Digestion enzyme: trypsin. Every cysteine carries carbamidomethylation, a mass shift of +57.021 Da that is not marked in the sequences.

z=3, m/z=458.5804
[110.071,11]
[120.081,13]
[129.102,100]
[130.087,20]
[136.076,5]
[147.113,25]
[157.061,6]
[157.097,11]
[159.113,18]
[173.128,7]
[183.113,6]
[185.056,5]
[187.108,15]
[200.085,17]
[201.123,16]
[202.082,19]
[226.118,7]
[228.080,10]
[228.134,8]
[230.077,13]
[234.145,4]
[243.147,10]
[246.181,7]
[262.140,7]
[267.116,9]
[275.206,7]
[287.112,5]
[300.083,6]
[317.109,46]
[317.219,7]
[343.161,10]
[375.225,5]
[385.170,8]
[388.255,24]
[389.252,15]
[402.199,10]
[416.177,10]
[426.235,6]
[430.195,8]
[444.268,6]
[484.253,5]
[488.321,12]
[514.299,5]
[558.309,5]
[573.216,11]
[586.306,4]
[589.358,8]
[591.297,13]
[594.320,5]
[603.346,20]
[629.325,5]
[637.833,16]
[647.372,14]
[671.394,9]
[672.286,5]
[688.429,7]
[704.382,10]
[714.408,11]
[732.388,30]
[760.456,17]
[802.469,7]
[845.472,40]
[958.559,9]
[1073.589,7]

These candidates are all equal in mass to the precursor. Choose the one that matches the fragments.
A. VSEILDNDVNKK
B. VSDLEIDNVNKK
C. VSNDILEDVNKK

VSNDILEDVNKK, listed as C. Looking at matched b and y ions, we get 8 for A, 7 for B and 13 for C.

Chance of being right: 0.99
Labelled peaks: {"y(1)-H2O+": 129.102, "SND internal": 317.109, "y(7)+": 845.472, "y(6)+": 732.388, "y(1)+": 147.113, "y(5)+": 603.346, "y(1)-NH3+": 130.087, "a(2)+": 159.113, "y(11)++": 637.833, "y(3)+": 389.252, "b(2)+": 187.108, "y(4)+": 488.321, "b(4)+": 416.177, "NDI internal": 343.161, "y(8)+": 958.559, "SNDI internal": 430.195, "y(2)+": 275.206, "y(9)+": 1073.589, "y(11)-NH3++": 629.325, "y(10)++": 594.320}